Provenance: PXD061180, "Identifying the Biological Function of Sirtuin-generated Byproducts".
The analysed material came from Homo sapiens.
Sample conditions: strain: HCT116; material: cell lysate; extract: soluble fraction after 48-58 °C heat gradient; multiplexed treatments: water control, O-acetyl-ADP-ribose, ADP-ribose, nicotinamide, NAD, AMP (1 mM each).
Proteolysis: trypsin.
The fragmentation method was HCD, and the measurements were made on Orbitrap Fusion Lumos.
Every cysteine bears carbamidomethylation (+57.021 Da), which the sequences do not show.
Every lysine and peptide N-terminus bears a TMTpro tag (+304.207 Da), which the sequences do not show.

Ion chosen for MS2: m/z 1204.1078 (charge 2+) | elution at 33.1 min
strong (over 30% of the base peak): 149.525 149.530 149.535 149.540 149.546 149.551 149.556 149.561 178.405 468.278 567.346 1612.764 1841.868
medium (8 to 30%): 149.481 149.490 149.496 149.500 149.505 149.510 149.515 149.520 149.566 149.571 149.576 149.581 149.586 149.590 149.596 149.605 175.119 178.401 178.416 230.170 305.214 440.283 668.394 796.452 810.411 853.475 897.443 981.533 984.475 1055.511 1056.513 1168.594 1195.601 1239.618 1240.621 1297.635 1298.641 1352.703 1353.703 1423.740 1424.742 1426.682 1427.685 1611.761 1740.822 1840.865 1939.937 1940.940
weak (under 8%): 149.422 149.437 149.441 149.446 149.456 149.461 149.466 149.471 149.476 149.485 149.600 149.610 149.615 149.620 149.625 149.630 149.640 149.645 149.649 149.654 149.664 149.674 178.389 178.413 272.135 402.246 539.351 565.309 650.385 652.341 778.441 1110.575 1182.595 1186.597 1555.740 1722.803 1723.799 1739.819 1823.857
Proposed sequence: YVTQGQEEIASSGTSYLNR
Posterior probability: 99%
Molecular formula: C97[13C]7H164N26[15N]2O37 | Monoisotopic mass: 2406.1988 Da | Error: +0.9 ppm | Intensity explained: 37% | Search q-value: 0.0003 | From protein: Regulator of nonsense transcripts 1 (UPF1, Q92900) | Position in protein: 760-778 | Protein's organism: Homo sapiens | Measured neutral mass: 2406.201 Da | Termini: one end was not made by the enzyme
Peak identities: 175.119 y1, 402.246 y3, 565.309 y4, 652.341 y5, 810.411 y7, 897.443 y8, 984.475 y9, 1055.511 y10, 1168.594 y11, 1297.635 y12, 1426.682 y13, 1611.761 y15, 1739.819 y16, 1840.865 y17, 1939.937 y18, 468.278 b1, 567.346 b2, 668.394 b3, 796.452 b4, 853.475 b5, 981.533 b6, 1110.575 b7, 1239.618 b8, 1352.703 b9, 1423.740 b10, 272.135 y2-NH3, 1722.803 y16-NH3, 650.385 b3-H2O, 778.441 b4-H2O, 440.283 a1, 539.351 a2, 1195.601 precursor-NH3²⁺, 305.214 whole tag, 1056.513 y10 M+1, 1240.621 b8 M+1, 1298.641 y12 M+1, 1353.703 b9 M+1, 1424.742 b10 M+1, 1427.685 y13 M+1, 1612.764 y15 M+1, 1723.799 y16-NH3 M+1